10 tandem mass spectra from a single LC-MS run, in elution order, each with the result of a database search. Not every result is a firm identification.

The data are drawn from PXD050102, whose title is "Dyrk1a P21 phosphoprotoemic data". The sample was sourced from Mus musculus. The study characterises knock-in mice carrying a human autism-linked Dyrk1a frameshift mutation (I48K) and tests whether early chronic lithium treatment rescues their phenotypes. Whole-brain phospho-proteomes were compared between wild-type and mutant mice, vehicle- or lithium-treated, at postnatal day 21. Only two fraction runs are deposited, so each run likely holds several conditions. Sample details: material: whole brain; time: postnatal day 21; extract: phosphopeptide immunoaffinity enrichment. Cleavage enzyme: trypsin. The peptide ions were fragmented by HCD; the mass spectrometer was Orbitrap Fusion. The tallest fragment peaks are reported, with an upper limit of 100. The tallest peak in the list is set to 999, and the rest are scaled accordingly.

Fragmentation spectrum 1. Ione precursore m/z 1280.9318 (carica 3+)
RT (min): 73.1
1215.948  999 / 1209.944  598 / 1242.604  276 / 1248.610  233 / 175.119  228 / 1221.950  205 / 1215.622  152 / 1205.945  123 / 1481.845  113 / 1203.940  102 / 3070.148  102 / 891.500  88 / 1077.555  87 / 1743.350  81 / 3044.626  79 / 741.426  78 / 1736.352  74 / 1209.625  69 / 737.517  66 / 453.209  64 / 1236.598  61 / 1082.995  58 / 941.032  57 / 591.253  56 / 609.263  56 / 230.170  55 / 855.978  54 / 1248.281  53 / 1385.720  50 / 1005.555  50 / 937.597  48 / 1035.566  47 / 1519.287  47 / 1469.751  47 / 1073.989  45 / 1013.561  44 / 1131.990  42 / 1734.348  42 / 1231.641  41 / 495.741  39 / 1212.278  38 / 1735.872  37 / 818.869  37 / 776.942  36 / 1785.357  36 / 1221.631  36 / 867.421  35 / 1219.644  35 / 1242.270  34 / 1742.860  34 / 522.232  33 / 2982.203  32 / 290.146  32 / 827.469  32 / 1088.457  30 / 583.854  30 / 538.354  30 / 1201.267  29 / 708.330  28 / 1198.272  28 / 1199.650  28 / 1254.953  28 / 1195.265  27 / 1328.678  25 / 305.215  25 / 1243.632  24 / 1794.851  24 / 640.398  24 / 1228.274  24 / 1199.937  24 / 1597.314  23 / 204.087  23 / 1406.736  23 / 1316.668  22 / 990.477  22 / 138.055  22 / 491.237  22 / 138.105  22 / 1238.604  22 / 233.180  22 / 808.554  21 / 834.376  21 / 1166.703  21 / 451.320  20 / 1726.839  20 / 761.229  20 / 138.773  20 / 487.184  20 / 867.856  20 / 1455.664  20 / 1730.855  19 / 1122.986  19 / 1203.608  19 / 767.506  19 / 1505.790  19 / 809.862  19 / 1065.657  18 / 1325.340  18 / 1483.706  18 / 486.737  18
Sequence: [+304.2071]-K[+304.2071]AEGATLSNATGAVESTSQAGDRGS[+79.9663]VSS[+79.9663]YDR
How sure: 55%
Next best: [+304.2071]-K[+304.2071]AEGATLSNATGAVES[+79.9663]TSQAGDRGSVSS[+79.9663]YDR (10%); [+304.2071]-K[+304.2071]AEGATLSNATGAVESTS[+79.9663]QAGDRGSVSS[+79.9663]YDR (5%); [+304.2071]-K[+304.2071]AEGATLSNATGAVESTSQAGDRGS[+79.9663]VS[+79.9663]SYDR (5%)
What each peak is under the best match: 175.119 is y(1) | 290.146 is y(2) | 305.215 is whole tag | 453.209 is y(3) | 522.232 is y(4)-H3PO4 | 583.854 is b(6)^2+ | 609.263 is y(5)-H3PO4 | 640.398 is b(7)^2+ | 708.330 is y(6)-H3PO4 | 737.517 is b(1) | 808.554 is b(2) | 867.856 is y(16)-H3PO4^2+ | 937.597 is b(3) | 1065.657 is b(5) | 1088.457 is y(9)-H3PO4 | 1131.990 is y(22)-H3PO4^2+ | 1166.703 is b(6) | 1248.281 is precursor-H3PO4^3+

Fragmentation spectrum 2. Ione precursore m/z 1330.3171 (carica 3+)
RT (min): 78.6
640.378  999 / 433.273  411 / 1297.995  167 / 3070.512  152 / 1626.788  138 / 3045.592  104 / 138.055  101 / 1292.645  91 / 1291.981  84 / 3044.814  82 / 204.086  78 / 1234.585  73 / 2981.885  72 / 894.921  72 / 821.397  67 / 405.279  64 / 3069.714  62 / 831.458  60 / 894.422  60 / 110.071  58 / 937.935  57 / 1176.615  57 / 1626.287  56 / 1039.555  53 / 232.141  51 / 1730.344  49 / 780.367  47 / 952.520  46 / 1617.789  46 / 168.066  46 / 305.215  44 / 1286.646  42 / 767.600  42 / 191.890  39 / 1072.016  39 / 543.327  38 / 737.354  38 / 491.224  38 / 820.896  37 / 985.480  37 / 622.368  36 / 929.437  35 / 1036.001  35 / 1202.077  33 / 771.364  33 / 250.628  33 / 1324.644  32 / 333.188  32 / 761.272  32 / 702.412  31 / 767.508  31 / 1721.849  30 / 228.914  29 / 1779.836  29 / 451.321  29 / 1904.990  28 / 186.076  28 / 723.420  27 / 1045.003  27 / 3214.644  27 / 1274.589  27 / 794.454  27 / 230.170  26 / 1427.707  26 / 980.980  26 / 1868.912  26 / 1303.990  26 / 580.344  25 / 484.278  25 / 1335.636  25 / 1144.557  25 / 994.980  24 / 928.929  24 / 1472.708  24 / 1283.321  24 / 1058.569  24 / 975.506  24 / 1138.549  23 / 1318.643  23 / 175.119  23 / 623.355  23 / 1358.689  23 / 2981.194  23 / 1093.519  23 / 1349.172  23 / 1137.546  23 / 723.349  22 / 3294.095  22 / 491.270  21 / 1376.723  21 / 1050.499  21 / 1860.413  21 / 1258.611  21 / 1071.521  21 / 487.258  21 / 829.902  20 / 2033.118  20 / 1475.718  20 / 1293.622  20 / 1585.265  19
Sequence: [+304.2071]-QPTAEGSGSDTHSVESLTAQNLSLHSGTAT[+79.9663]PPLTGR
How sure: 99%
Molecular formula: C157[13C]7H268N47[15N]2O64P; Calculated monoisotopic mass: 3987.9136 Da; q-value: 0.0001
What each peak is: 110.071 is H immonium | 175.119 is y(1) | 232.141 is y(2) | 305.215 is whole tag | 333.188 is y(3) | 405.279 is a(1) | 433.273 is b(1) | 543.327 is y(5) | 622.368 is y(6)-H2O | 623.355 is y(6)-NH3 | 640.378 is y(6) | 702.412 is b(4) | 723.420 is y(7)-H3PO4 | 771.364 is b(13)-H2O^2+ | 780.367 is b(13)^2+ | 794.454 is y(8)-H3PO4 | 820.896 is b(14)-H2O^2+ | 821.397 is y(7) | 829.902 is b(14)^2+ | 831.458 is b(5) | 894.422 is b(15)^2+ | 894.921 is b(15)^2+ isotope | 928.929 is b(16)-H2O^2+ | 929.437 is b(16)-H2O^2+ isotope | 937.935 is b(16)^2+ | 952.520 is y(10)-H3PO4 | 975.506 is b(7) | 985.480 is b(17)-H2O^2+ | 1036.001 is b(18)-H2O^2+ | 1039.555 is y(11)-H3PO4 | 1045.003 is b(18)^2+ | 1050.499 is y(10) | 1071.521 is b(19)-H2O^2+ | 1072.016 is b(19)-NH3^2+ | 1144.557 is b(20)^2+ | 1176.615 is y(12)-H3PO4 | 1234.585 is b(10) | 1274.589 is y(12) | 1318.643 is y(25)-H2O^2+ | 1324.644 is precursor-NH3^3+ | 1335.636 is b(11) | 1349.172 is b(24)-H2O^2+ | 1376.723 is y(14)-H3PO4 | 1472.708 is b(12) | 1626.287 is b(30)-H3PO4^2+ | 1626.788 is b(30)-H3PO4^2+ isotope

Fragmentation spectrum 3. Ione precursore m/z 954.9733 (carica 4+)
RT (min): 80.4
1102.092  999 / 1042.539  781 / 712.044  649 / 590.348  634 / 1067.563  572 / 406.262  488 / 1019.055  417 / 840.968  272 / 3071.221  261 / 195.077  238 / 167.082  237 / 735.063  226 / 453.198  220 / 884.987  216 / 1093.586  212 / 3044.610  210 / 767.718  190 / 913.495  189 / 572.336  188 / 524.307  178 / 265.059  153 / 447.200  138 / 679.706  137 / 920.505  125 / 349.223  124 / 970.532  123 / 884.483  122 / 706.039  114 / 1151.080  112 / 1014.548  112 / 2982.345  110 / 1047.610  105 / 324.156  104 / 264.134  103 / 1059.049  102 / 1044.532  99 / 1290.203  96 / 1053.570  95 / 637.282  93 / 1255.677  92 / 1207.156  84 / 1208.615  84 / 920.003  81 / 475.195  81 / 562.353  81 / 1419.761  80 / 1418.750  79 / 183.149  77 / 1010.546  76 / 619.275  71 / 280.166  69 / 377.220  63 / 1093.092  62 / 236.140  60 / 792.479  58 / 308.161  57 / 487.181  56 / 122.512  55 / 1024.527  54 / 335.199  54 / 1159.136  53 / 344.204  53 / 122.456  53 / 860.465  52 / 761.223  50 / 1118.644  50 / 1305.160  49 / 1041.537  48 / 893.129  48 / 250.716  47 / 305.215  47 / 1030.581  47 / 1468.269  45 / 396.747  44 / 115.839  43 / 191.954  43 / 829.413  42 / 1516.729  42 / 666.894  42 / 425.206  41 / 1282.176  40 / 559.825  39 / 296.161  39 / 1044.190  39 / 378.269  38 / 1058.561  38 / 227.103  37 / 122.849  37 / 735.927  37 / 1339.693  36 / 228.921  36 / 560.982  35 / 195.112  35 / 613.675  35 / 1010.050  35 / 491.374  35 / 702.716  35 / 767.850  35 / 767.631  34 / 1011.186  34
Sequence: [+304.2071]-TPSPPEEPS[+79.9663]PLPS[+79.9663]PTASPNHTLAPASPAPVRPR
How sure: 98%
Molecular formula: C156[13C]7H261N43[15N]2O56P2; Calculated monoisotopic mass: 3815.8610 Da; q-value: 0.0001
What each peak is: 195.112 is internal PP | 227.103 is internal PE | 265.059 is internal PS[+79.9663] | 305.215 is whole tag | 324.156 is internal PPE | 378.269 is a(1) | 396.747 is y(7)^2+ | 406.262 is b(1) | 453.198 is internal PPEE | 475.195 is internal PS[+79.9663]PL | 524.307 is y(10)^2+ | 559.825 is y(11)^2+ | 560.982 is y(16)^3+ | 562.353 is a(3) | 572.336 is b(3)-H2O | 590.348 is b(3) | 613.675 is y(18)^3+ | 637.282 is internal PSPPEE | 666.894 is y(13)^2+ | 679.706 is y(20)^3+ | 767.718 is y(22)^3+ | 792.479 is y(7) | 840.968 is y(16)^2+ | 884.483 is y(17)^2+ | 884.987 is y(17)^2+ isotope | 913.495 is b(6) | 920.003 is y(18)^2+ | 920.505 is y(18)^2+ isotope | 970.532 is y(19)^2+ | 1010.050 is y(20)-H2O^2+ | 1010.546 is y(20)-NH3^2+ | 1014.548 is a(7) | 1019.055 is y(20)^2+ | 1024.527 is b(7)-H2O | 1030.581 is y(10)-NH3 | 1042.539 is b(7) | 1047.610 is y(10) | 1053.570 is y(21)-H3PO4^2+ | 1102.092 is y(22)-H3PO4^2+ | 1118.644 is y(11) | 1151.080 is y(22)^2+ | 1207.156 is y(24)-H3PO4^2+ | 1208.615 is b(9)-H3PO4 | 1418.750 is b(11)-H3PO4 | 1419.761 is b(11)-H3PO4 isotope | 1516.729 is b(11)

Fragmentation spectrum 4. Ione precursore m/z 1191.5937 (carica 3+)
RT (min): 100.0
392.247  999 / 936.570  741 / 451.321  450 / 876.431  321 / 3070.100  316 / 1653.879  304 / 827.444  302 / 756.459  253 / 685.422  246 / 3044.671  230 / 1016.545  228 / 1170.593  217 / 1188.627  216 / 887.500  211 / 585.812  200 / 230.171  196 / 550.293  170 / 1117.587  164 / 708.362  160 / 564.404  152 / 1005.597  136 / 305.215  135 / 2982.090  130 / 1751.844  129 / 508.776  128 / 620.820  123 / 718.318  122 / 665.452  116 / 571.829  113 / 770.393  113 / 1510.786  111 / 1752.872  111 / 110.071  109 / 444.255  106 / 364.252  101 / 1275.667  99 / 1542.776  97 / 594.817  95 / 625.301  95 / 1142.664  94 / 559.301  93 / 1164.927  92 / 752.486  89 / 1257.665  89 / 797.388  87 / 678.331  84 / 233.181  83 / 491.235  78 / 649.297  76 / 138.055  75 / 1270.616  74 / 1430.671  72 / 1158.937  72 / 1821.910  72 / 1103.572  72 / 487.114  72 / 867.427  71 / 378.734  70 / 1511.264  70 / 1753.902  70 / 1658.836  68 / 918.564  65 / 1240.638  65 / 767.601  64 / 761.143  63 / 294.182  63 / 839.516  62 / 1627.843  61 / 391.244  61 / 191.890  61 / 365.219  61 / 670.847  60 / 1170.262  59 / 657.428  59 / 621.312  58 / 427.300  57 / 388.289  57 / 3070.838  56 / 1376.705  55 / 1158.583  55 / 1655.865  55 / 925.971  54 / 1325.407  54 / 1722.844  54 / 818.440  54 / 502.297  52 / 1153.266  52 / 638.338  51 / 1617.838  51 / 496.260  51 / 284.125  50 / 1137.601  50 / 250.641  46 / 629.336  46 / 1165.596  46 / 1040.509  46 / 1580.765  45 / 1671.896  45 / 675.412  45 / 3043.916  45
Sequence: [+304.2071]-SPPVAMETASTGM[+15.9949]AAVPDALDHS[+79.9663]PSSTLK[+304.2071]
How sure: 99%
Molecular formula: C137[13C]14H249N34[15N]4O54PS2; Calculated monoisotopic mass: 3571.7436 Da; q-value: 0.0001
What each peak is: 110.071 is H immonium | 284.125 is internal PDA | 294.182 is internal PPV | 305.215 is whole tag | 364.252 is a(1) | 365.219 is internal PPVA | 392.247 is b(1) | 451.321 is y(1) | 496.260 is internal PPVAM | 564.404 is y(2) | 571.829 is y(8)-H3PO4^2+ | 620.820 is y(8)^2+ | 625.301 is internal PPVAME | 629.336 is y(9)-H3PO4^2+ | 649.297 is internal PDALDH | 657.428 is a(4) | 665.452 is y(3) | 678.331 is y(9)^2+ | 685.422 is b(4) | 752.486 is y(4) | 756.459 is b(5) | 770.393 is y(11)^2+ | 827.444 is y(13)-H3PO4^2+ | 839.516 is y(5) | 867.427 is y(13)-H2O^2+ | 876.431 is y(13)^2+ | 887.500 is b(6) | 918.564 is y(6)-H2O | 925.971 is y(14)^2+ | 936.570 is y(6) | 1005.597 is y(7)-H3PO4 | 1016.545 is b(7) | 1103.572 is y(7) | 1117.587 is b(8) | 1158.937 is precursor-H3PO4^3+ | 1170.262 is precursor-CH4SO^3+ | 1170.593 is precursor-CH4SO^3+ isotope | 1188.627 is b(9) | 1240.638 is y(8) | 1275.667 is b(10) | 1376.705 is b(11) | 1580.765 is b(13) | 1653.879 is y(13)-H3PO4 | 1658.836 is b(15)-CH4SO | 1722.844 is b(15) | 1751.844 is y(13) | 1821.910 is b(16)

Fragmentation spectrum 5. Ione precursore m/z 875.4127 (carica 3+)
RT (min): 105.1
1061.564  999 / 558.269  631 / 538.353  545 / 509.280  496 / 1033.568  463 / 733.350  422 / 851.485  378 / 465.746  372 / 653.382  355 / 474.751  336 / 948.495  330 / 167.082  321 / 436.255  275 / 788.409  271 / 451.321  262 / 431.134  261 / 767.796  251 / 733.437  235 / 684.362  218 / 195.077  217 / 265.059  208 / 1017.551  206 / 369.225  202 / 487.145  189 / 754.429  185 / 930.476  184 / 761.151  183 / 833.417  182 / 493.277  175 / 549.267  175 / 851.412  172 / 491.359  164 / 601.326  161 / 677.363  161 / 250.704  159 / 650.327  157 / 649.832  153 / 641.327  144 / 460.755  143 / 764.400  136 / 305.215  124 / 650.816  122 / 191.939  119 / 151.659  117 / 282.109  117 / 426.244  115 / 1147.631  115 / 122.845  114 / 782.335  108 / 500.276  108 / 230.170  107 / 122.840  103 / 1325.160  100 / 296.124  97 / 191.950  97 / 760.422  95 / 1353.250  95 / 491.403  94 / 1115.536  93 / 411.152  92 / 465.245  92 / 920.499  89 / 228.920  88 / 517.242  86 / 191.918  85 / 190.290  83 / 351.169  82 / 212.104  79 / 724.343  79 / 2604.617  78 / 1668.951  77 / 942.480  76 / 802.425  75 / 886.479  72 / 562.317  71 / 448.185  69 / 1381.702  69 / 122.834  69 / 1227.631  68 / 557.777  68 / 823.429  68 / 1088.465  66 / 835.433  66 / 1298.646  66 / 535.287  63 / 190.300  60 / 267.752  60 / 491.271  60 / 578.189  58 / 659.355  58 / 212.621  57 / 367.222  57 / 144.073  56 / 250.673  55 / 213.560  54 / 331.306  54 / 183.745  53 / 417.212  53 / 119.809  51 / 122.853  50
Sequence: [+304.2071]-MGPSSSPIPS[+79.9663]PSPS[+79.9663]PTDSK[+304.2071]
How sure: 85%
Next best: [+304.2071]-MGPSSSPIPSPS[+79.9663]PS[+79.9663]PTDSK[+304.2071] (15%)
Molecular formula: C94[13C]14H178N22[15N]4O42P2S; Calculated monoisotopic mass: 2623.2139 Da; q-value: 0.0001
What each peak is under the best match: 265.059 is internal PS[+79.9663] | 305.215 is whole tag | 426.244 is y(5)^2+ | 436.255 is b(1) | 451.321 is y(1) | 460.755 is y(6)-H3PO4^2+ | 493.277 is b(2) | 509.280 is y(7)-H3PO4^2+ | 538.353 is y(2) | 549.267 is y(7)-H2O^2+ | 558.269 is y(7)^2+ | 578.189 is internal PS[+79.9663]PTD | 601.326 is y(9)-H3PO4^2+ | 653.382 is y(3) | 659.355 is b(4)-H2O | 677.363 is b(4) | 733.350 is y(11)-H3PO4^2+ | 754.429 is y(4) | 764.400 is b(5) | 782.335 is y(11)^2+ | 833.417 is b(6)-H2O | 851.485 is y(5) | 920.499 is y(6)-H3PO4 | 930.476 is b(7)-H2O | 1017.551 is y(7)-H3PO4 | 1033.568 is a(8) | 1061.564 is b(8) | 1115.536 is y(7) | 1227.631 is b(10)-H3PO4

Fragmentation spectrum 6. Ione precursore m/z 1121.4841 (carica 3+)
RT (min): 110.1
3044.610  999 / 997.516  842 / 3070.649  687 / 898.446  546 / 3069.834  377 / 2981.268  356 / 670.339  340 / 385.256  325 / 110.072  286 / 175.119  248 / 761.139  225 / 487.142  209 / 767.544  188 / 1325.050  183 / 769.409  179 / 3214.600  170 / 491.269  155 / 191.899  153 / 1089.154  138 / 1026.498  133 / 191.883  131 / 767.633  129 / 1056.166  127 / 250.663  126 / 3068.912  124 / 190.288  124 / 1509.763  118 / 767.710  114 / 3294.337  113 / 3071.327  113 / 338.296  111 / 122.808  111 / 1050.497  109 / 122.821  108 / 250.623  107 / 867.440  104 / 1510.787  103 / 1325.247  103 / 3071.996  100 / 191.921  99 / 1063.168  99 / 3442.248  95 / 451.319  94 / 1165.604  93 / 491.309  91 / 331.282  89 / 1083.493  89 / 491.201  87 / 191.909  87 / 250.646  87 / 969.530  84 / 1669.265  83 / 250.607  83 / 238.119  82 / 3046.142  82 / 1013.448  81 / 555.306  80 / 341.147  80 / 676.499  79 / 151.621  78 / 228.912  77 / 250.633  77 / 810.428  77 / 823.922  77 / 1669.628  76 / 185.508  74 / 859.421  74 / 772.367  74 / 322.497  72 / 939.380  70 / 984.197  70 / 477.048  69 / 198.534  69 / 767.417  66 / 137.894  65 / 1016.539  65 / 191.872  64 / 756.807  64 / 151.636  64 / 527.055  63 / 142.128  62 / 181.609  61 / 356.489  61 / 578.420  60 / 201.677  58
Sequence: [+304.2071]-YSDVEVPASVTGHSFASDGDS[+79.9663]GTC[+57.0215]S[+79.9663]PLR
How sure: 45%
Next best: [+304.2071]-YSDVEVPASVTGHSFAS[+79.9663]DGDSGTC[+57.0215]S[+79.9663]PLR (30%); [+304.2071]-YSDVEVPASVTGHSFASDGDS[+79.9663]GT[+79.9663]C[+57.0215]SPLR (5%)
What each peak is under the best match: 110.072 is H immonium | 175.119 is y(1) | 385.256 is y(3) | 555.306 is b(2) | 670.339 is b(3) | 769.409 is b(4) | 772.367 is y(7)-H3PO4 | 823.922 is b(13)^2+ | 867.440 is b(14)^2+ | 898.446 is b(5) | 939.380 is y(8)-H3PO4 | 997.516 is b(6) | 1165.604 is b(8) | 1509.763 is b(12)

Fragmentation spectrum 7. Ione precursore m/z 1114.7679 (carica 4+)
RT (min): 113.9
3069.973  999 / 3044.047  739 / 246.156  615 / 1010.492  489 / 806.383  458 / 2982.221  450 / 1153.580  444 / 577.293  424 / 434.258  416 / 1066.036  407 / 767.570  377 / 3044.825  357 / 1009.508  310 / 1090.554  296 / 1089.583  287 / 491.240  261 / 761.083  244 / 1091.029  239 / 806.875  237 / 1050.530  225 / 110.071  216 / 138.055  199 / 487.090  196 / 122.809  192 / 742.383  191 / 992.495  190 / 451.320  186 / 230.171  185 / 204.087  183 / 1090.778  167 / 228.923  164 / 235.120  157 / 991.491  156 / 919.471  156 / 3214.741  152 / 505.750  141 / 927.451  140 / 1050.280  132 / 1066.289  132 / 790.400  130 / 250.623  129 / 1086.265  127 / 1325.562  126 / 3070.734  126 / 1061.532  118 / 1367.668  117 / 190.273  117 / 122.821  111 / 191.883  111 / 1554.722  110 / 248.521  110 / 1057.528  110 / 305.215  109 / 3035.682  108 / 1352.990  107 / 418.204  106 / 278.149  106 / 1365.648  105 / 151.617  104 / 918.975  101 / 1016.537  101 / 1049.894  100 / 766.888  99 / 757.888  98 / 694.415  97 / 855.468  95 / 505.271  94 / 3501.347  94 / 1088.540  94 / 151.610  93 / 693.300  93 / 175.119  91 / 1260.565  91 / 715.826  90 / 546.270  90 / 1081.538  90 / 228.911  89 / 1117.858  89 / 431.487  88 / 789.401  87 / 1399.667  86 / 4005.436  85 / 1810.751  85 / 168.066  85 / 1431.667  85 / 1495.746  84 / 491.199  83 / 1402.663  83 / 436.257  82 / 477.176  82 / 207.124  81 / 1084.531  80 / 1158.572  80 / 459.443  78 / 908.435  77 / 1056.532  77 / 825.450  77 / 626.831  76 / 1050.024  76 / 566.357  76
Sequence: [+304.2071]-EPSGNHT[+79.9663]PPQLS[+79.9663]PSLSQSTYTTGGSLDVPHIIM[+15.9949]QGDAR
How sure: 20%
Next best: [+304.2071]-EPSGNHTPPQLS[+79.9663]PSLS[+79.9663]QSTYTTGGSLDVPHIIM[+15.9949]QGDAR (5%); [+304.2071]-EPSGNHTPPQLS[+79.9663]PSLSQS[+79.9663]TYTTGGSLDVPHIIM[+15.9949]QGDAR (5%); [+304.2071]-EPSGNHTPPQLS[+79.9663]PS[+79.9663]LSQSTYTTGGSLDVPHIIM[+15.9949]QGDAR (5%)
What each peak is under the best match: 110.071 is H immonium | 175.119 is y(1) | 246.156 is y(2) | 305.215 is whole tag | 418.204 is y(4) | 434.258 is b(1) | 436.257 is internal PPQL | 546.270 is y(5) | 577.293 is y(10)^2+ | 626.831 is y(11)^2+ | 693.300 is y(6) | 742.383 is y(7)-CH4SO | 789.401 is b(5) | 806.383 is y(7) | 855.468 is y(8)-CH4SO | 919.471 is y(8) | 1009.508 is b(7)-H3PO4 | 1056.532 is y(9) | 1089.583 is y(10)-CH4SO | 1153.580 is y(10) | 1365.648 is y(26)-NH3^2+ | 1367.668 is y(12)

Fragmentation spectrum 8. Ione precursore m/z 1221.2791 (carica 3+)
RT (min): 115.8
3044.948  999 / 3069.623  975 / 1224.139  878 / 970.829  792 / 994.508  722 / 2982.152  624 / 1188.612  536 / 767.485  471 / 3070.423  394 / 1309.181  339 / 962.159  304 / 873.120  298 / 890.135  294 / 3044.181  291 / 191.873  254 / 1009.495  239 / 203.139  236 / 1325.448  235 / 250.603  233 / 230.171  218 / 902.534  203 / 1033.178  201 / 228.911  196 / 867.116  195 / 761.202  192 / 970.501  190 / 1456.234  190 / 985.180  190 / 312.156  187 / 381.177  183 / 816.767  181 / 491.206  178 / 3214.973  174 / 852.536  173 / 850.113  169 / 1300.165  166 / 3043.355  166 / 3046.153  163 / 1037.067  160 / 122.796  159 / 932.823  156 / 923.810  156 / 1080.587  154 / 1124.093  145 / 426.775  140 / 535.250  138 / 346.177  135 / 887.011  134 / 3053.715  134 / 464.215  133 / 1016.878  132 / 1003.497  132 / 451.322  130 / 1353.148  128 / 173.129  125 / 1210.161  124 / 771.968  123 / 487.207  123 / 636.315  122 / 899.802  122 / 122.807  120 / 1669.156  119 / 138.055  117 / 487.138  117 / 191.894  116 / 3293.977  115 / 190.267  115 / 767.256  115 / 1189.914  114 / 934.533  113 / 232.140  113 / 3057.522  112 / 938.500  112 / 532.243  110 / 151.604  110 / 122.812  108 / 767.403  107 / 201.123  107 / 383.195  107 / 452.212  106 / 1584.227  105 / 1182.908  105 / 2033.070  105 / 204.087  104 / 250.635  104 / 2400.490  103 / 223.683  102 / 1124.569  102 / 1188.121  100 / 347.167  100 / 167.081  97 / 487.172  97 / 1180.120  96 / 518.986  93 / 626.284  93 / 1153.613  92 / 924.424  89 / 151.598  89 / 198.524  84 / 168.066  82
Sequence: [+304.2071]-K[+304.2071]DK[+304.2071]EETEGNESSEATS[+79.9663]PVNAIYSLA
How sure: 80%
Next best: [+304.2071]-K[+304.2071]DK[+304.2071]EETEGNESSEAT[+79.9663]SPVNAIYSLA (10%)
What each peak is under the best match: 203.139 is y(2) | 426.775 is b(2)^2+ | 771.968 is b(5)^2+ | 852.536 is b(2) | 887.011 is b(7)^2+ | 1037.067 is b(10)^2+ | 1080.587 is b(11)^2+ | 1124.093 is b(12)^2+ | 1180.120 is b(13)-NH3^2+ | 1188.612 is b(13)^2+ | 1224.139 is b(14)^2+ | 1309.181 is b(16)-H3PO4^2+ | 1456.234 is b(18)^2+

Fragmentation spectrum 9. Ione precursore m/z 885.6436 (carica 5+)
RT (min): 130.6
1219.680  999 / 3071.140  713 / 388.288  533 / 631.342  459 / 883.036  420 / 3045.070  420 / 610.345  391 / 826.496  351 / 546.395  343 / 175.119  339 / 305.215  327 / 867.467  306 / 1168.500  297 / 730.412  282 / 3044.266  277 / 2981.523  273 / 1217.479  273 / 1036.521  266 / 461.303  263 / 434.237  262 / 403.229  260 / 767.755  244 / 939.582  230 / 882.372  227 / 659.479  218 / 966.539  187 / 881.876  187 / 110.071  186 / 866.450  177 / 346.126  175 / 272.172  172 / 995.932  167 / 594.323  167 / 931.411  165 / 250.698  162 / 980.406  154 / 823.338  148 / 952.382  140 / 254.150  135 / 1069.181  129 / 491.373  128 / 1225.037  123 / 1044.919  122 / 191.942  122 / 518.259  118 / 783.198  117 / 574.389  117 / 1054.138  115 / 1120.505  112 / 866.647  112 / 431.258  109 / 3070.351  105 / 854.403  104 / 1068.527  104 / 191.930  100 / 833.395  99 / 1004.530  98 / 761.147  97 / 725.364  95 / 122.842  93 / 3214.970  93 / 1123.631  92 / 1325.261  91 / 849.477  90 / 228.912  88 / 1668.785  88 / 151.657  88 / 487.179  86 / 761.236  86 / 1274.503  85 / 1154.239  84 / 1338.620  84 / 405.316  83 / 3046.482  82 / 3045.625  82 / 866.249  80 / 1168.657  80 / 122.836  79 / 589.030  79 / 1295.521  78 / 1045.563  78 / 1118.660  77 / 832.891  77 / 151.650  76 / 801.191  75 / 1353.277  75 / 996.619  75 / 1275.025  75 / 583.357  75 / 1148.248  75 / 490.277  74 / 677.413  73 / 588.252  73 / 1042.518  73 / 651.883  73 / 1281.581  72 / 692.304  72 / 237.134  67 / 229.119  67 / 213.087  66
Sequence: [+304.2071]-GS[+79.9663]YMEVEDNRS[+79.9663]QVETEDLILK[+304.2071]PGVVHVIDIDR
How sure: 99%
Molecular formula: C173[13C]14H307N45[15N]4O67P2S; Calculated monoisotopic mass: 4423.1669 Da; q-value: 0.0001
What each peak is: 110.071 is H immonium | 175.119 is y(1) | 229.119 is internal EV | 237.134 is internal VH | 254.150 is internal PGV | 305.215 is whole tag | 346.126 is internal TED | 403.229 is y(3) | 431.258 is b(2)-H3PO4 | 434.237 is y(7)^2+ | 490.277 is internal PGVVH | 518.259 is y(4) | 546.395 is internal LK[+304.2071] | 589.030 is y(13)^3+ | 594.323 is b(3)-H3PO4 | 610.345 is y(11)^2+ | 631.342 is y(5) | 659.479 is internal ILK[+304.2071] | 692.304 is b(3) | 725.364 is b(4)-H3PO4 | 730.412 is y(6) | 823.338 is b(4) | 826.496 is y(12)^2+ | 854.403 is b(5)-H3PO4 | 867.467 is y(7) | 881.876 is b(12)-H3PO4^2+ | 882.372 is b(12)-H3PO4^2+ isotope | 883.036 is y(13)^2+ | 931.411 is b(13)-H3PO4^2+ | 939.582 is y(14)^2+ | 952.382 is b(5) | 966.539 is y(8) | 980.406 is b(13)^2+ | 995.932 is b(14)-H3PO4^2+ | 1044.919 is b(14)^2+ | 1069.181 is b(21)^3+ | 1168.500 is b(17)-H3PO4^2+ | 1217.479 is b(17)^2+ | 1219.680 is y(11) | 1225.037 is b(18)-H3PO4^2+ | 1281.581 is b(19)-H3PO4^2+ | 1295.521 is b(8)

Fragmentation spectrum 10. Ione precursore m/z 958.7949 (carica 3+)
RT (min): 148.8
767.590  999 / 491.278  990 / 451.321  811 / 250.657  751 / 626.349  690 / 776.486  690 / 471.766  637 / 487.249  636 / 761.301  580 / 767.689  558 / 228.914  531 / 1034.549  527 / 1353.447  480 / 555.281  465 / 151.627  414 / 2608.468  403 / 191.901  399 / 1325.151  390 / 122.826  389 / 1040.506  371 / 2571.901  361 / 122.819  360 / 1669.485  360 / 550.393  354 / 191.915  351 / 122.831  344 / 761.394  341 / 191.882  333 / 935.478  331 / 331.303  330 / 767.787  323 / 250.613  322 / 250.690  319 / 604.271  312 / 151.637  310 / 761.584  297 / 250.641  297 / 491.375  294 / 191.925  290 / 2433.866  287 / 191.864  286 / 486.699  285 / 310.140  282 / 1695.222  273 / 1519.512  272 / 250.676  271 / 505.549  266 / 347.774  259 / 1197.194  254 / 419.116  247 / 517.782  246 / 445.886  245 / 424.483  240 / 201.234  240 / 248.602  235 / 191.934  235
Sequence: [+304.2071]-YSAPPDVYLDEIPS[+79.9663]S[+79.9663]PEVK[+304.2071]
How sure: 90%
Molecular formula: C112[13C]14H196N22[15N]4O45P2; Calculated monoisotopic mass: 2873.3674 Da; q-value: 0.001
What each peak is: 451.321 is y(1) | 550.393 is y(2) | 555.281 is y(7)-H3PO4^2+ | 604.271 is y(7)^2+ | 626.349 is b(3) | 776.486 is y(4) | 935.478 is b(6) | 1034.549 is b(7)